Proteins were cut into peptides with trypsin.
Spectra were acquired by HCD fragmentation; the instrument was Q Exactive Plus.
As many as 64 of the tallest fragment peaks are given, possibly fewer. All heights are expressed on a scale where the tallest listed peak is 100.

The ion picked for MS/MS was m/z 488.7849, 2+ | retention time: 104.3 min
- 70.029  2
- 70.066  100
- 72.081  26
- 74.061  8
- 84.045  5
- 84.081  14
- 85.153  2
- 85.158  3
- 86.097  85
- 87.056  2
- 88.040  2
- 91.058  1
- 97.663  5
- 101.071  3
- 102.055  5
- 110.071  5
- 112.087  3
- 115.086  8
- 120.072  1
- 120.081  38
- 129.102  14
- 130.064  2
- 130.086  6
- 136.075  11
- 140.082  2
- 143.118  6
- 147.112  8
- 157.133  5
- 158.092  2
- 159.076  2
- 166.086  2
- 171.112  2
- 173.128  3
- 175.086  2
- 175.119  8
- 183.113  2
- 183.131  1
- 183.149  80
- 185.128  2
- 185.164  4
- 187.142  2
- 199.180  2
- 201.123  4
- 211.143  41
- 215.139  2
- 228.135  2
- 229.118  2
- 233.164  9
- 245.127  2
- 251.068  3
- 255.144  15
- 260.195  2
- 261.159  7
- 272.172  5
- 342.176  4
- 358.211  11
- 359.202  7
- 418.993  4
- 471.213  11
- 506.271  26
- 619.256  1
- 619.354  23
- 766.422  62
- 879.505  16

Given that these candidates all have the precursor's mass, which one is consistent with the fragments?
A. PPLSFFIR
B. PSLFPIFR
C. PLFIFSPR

C

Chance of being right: 99%
Interpreted peaks:
y1	175.119
y2	272.172
y3	359.202
y4	506.271
y5	619.354
y6	766.422
y7	879.505
b2	211.143
b3	358.211
y1-NH3	158.092
y2-NH3	255.144
y3-NH3	342.176
y4-NH3++	245.127
a2	183.149
internal-LF-CO	233.164
internal-LF	261.159
immonium P	70.066
immonium L/I	86.097
immonium R-NH3	112.087
immonium F	120.081